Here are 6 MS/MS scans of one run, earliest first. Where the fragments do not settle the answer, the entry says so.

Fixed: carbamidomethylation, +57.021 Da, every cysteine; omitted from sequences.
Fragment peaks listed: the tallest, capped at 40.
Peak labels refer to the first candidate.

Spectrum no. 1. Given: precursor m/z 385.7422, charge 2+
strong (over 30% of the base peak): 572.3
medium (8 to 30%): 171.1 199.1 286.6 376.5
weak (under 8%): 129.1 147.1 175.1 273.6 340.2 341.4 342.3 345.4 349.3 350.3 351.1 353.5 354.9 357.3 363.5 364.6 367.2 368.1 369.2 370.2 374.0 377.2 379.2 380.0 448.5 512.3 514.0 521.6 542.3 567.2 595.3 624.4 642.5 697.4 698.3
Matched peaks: none made
Match: no confident match
Observed mass: 769.470 Da

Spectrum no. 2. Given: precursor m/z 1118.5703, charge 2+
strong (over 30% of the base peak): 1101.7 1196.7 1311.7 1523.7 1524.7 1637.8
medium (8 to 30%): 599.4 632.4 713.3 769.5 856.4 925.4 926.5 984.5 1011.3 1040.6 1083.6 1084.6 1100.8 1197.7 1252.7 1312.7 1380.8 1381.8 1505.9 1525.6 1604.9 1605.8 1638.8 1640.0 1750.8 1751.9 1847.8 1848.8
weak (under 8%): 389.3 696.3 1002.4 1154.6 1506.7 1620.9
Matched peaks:
y3	389.3
y6	632.4
y7	769.5
y8	856.4
y9	984.5
y10	1083.6
y11	1196.7
y12	1311.7
y14	1523.7
y15	1637.8
y16	1750.8
y19++	1011.3
b6	599.4
b7	713.3
b9	925.4
b10	1040.6
b12	1252.7
b13	1380.8
b15	1604.9
b18	1847.8
y15-NH3	1620.9
b7-NH3	696.3
b9 13C	926.5
y10 13C	1084.6
y11 13C	1197.7
y12 13C	1312.7
b13 13C	1381.8
y14 13C	1524.7
b15 13C	1605.8
y15 13C	1638.8
y16 13C	1751.9
b18 13C	1848.8
Match: SKGNVINPDDIVQSHGADTLR (confidence 99%)
Protein's organism: Staphylococcus aureus
Observed mass: 2235.126 Da
Residues the ladder does not order: S1-K2, G3-V5, P8-D9, G16-D18, T19-R21

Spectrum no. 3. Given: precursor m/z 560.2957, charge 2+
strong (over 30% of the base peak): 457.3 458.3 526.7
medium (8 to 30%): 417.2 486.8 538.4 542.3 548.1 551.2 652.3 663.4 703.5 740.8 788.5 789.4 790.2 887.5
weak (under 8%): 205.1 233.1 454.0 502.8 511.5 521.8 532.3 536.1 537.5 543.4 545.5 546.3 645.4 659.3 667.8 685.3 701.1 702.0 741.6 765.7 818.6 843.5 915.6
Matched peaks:
y4	457.3
y6	703.5
y7	818.6
y8	915.6
y8++	458.3
y9++	486.8
b2	205.1
b4	417.2
b6	663.4
b6-H2O	645.4
parent-H2O++	551.2
Match: FGPDFVPNVK (confidence 95%)
Protein's organism: Staphylococcus aureus
Observed mass: 1118.577 Da
Residues the ladder does not order: F5-V6, P7-K10

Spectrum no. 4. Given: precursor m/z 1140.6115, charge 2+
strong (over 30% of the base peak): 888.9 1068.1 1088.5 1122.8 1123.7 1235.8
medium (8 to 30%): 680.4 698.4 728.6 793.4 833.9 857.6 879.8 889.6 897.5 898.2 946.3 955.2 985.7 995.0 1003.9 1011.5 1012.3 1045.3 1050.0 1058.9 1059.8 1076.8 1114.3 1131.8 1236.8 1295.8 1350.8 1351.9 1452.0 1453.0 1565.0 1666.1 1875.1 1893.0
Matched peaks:
y6	728.6
y7	857.6
y8	985.7
y9	1122.8
y10	1235.8
y11	1350.8
y12	1452.0
y13	1565.0
y14	1666.1
y15++	897.5
y16++	955.2
y17++	1011.5
b9	1045.3
b11	1295.8
b16	1893.0
y16-H2O++	946.3
b6-H2O	698.4
b16-H2O	1875.1
y14++ or b14++	833.9
parent-H2O++	1131.8
y9 13C	1123.7
y10 13C	1236.8
y11 13C	1351.9
y12 13C	1453.0
Match: EELDQTLTDLHKENLLLQK (confidence 99%)
Protein's organism: Staphylococcus aureus
Observed mass: 2279.208 Da
Residues the ladder does not order: N14-L16, L17-K19

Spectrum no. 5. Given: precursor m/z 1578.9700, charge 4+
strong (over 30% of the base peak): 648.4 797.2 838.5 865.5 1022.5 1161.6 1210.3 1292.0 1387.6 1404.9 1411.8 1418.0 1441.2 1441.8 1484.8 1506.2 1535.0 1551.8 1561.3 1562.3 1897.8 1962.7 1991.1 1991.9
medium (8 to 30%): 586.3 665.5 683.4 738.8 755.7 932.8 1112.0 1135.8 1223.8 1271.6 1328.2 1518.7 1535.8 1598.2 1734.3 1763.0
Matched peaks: none made
Match: no confident match
Observed mass: 6311.851 Da

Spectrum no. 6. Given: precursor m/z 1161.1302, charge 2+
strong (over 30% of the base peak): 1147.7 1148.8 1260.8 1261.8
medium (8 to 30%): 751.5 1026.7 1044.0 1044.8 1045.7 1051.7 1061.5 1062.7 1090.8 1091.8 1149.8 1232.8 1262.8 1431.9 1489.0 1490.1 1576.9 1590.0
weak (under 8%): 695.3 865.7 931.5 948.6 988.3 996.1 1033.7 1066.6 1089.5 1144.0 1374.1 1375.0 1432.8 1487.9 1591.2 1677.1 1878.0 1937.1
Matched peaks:
y7	865.7
y9	1090.8
y10	1147.7
y11	1260.8
y12	1374.1
y14	1487.9
b10	948.6
b11	1061.5
b10-NH3	931.5
b11-NH3	1044.8
a11	1033.7
Match: LAFISNSTGGILGPQDSYLLVR (confidence 90%)
Protein's organism: Staphylococcus aureus
Observed mass: 2320.246 Da
Residues the ladder does not order: L1-T8, P14-Q15, D16-R22

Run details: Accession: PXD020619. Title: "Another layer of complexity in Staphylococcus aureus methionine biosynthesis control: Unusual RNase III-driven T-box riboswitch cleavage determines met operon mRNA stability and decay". The material is from Staphylococcus aureus subsp. aureus str. Newman. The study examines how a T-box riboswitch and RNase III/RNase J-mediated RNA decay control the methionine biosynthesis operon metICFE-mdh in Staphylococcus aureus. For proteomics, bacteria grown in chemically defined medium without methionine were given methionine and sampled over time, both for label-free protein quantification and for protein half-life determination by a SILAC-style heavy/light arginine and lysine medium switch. The sample: strain: Newman; material: cells; medium: chemically defined medium without methionine; treatment: methionine addition after methionine deprivation; dose: 10 mM methionine; time: 240 min after methionine addition; method: Orbitrap Elite, label-free. Proteins were cut into peptides with trypsin. Note that fragmentation was by CID. Low-resolution MS/MS; allow 0.5 m/z on fragment masses.